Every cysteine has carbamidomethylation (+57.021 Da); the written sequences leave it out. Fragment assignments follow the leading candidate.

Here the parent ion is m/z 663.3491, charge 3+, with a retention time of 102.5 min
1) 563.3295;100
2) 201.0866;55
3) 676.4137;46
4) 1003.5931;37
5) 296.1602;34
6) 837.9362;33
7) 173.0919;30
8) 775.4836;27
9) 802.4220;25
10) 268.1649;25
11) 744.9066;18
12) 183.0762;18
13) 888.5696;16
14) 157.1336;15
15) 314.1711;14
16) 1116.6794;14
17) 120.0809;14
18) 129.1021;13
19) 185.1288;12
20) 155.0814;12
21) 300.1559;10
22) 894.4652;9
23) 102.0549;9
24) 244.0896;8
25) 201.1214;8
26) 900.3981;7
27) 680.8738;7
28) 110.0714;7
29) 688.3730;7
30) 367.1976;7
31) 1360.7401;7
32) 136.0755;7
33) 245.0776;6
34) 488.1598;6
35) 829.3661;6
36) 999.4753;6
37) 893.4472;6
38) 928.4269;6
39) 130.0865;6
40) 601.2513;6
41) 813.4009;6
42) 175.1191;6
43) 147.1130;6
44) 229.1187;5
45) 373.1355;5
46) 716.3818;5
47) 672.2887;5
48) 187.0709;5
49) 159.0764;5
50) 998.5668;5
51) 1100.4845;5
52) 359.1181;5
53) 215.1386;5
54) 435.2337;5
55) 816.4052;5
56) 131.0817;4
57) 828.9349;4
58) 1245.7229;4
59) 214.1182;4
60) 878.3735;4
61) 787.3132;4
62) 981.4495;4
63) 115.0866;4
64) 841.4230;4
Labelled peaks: y1 +K = 147.1130 | y4 +PYR = 563.3295 | y5 +I = 676.4137 | y6 +V = 775.4836 | y7 +L = 888.5696 | y8 +D = 1003.5931 | y9 +I = 1116.6794 | y10 +E = 1245.7229 | y11 +D = 1360.7401 | y11^2 = 680.8738 | y13^2 +GA = 744.9066 | y14^2 +D = 802.4220 | y15^2 +A = 837.9362 | b2 +EA = 201.0866 | b3 +I = 314.1711 | b11 = 1100.4845 | y1-H2O = 129.1021 | y1-NH3 = 130.0865 | y15-H2O^2 = 828.9349 | b2-H2O = 183.0762 | b3-H2O = 296.1602 | b4-H2O = 367.1976 | a1 = 102.0549 | a2 = 173.0919 | internal AI-CO = 157.1336 | internal AD-CO = 159.0764 | internal AI = 185.1288 | internal AD = 187.0709 | internal ID-CO = 201.1214 | internal ID = 229.1187 | internal DE = 245.0776 | internal IAD = 300.1559 | internal DGAD = 359.1181 | internal GADE = 373.1355 | Y immonium = 136.0755
Best match: EAIADGADEIDLVIPYRK
How sure: 0.99
Modifications: none | Elemental formula: C88H142N22O30 | Calculated mass: 1987.0262 Da | Precursor error: -0.4 ppm | Bond coverage: 13 of 17 | Measured neutral mass: 1987.025 Da | Residues whose order the peaks leave open: E1-A2, G6-A7, P15-R17

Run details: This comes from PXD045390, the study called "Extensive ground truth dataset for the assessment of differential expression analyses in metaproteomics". The sample was digested using trypsin. Fragmentation was carried out by HCD, with Orbitrap Exploris 480 as the instrument.